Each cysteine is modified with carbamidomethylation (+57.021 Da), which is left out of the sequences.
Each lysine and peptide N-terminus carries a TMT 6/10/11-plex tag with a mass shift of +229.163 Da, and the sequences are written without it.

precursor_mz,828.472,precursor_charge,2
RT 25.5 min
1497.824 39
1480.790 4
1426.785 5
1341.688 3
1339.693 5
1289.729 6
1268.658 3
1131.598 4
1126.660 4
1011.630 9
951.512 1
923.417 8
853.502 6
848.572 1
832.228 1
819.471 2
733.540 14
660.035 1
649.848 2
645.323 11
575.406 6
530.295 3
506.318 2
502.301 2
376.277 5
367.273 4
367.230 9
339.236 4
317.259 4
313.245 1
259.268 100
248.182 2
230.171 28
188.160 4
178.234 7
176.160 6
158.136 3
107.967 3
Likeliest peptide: HYDYDKK
Confidence: 0.99
Could also be: -
PTMs: only the fixed ones
Monoisotopic mass: 1654.9287 Da
Intensity explained: 34%
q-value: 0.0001
What each peak is:
376.277	y1
733.540	y2
848.572	y3
1011.630	y4
506.318	y4 2+
1126.660	y5
1289.729	y6
367.230	b1
530.295	b2
645.323	b3
923.417	b5
339.236	a1
502.301	a2
819.471	precursor-H2O 2+
230.171	tag ion

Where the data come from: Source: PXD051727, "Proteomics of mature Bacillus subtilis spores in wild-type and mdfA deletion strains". organism=Bacillus subtilis PY79. The sample: strain: PY79; material: mature spores; extract: high pH reversed-phase peptide fraction; fraction: 4. Digestion: trypsin. MS/MS acquired on Orbitrap Fusion.